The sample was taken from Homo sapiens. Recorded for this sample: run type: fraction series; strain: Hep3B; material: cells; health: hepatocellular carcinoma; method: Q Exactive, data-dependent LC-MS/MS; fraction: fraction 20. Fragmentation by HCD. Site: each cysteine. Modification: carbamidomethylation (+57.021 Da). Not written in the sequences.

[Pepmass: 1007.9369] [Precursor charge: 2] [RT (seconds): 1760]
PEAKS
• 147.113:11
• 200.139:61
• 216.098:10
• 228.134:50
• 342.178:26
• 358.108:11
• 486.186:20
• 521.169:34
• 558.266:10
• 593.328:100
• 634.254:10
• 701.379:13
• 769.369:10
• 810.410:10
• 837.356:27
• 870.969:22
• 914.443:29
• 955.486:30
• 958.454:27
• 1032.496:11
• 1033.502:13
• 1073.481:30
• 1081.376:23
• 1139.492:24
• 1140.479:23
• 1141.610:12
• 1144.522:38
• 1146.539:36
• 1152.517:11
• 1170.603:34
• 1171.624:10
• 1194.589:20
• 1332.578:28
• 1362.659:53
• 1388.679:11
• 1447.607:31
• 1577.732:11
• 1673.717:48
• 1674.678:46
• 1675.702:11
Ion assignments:
147.113 → y1
200.139 → a2
228.134 → b2
342.178 → b3
593.328 → y5
837.356 → y15^2
958.454 → y8
1073.481 → y9
1144.522 → y10
1332.578 → y12
1447.607 → y13
1673.717 → y15
Possible sequences:
#1 NINPEDGMADYSDPSYVK 0.99
Modifications: none | Formula: C86H127N21O33S | Calculated mass: 2013.8626 Da | Explained intensity: 46% | Backbone bonds with an ion: 9 of 17 | From protein: Cell division cycle 5-like protein (CDC5L, Q99459) | Location: 449-466 | Precursor neutral mass: 2013.859 Da | Order taken from the database: N1-I2, P4-E5, G7-M8, Y11-D13, P14-V17